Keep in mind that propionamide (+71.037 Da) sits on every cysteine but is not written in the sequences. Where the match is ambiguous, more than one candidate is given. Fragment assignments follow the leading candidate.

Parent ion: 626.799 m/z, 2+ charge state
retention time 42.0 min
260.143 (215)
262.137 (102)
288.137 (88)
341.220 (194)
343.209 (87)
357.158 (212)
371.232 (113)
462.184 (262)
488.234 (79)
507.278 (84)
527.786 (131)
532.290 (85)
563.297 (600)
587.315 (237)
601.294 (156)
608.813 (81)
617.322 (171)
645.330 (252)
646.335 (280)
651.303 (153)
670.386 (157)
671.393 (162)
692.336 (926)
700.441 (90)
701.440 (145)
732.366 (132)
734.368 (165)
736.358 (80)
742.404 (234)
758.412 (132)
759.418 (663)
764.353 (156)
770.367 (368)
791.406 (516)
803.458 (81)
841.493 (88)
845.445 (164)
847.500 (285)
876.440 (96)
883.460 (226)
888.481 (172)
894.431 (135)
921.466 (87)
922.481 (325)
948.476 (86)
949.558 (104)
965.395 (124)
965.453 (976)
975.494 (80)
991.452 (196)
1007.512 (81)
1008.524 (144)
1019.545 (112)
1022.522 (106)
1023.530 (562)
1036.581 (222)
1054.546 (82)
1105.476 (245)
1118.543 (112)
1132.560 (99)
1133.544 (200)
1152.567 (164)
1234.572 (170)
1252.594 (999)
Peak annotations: 343.209 [y3], 563.297 [y5], 692.336 [y6], 791.406 [y7], 965.453 [y8], 288.137 [b2], 462.184 [b3], 260.143 [a2]
Rank 1: CLCVEGYAPR
Conf.: secure, 99%
Runners-up: none
Modifications: only the fixed ones
Chemical formula: C53H85N15O16S2
Calculated mass: 1251.5740 Da
Bonds covered: 5 of 9
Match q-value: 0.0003
Protein: Prolow-density lipoprotein receptor-related protein 1 (LRP1, Q07954)
Position in protein: 3005-3014
Order not shown by the fragments: C1-L2, G6-Y7, A8-R10

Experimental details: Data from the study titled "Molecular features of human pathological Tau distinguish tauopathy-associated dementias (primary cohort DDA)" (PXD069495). Biological source: Homo sapiens. Sample details: material: cerebral cortex; clinical group: chronic traumatic encephalopathy; extract: sarkosyl-insoluble fraction. The peptides result from digestion with trypsin. The mass spectrometer was timsTOF Pro.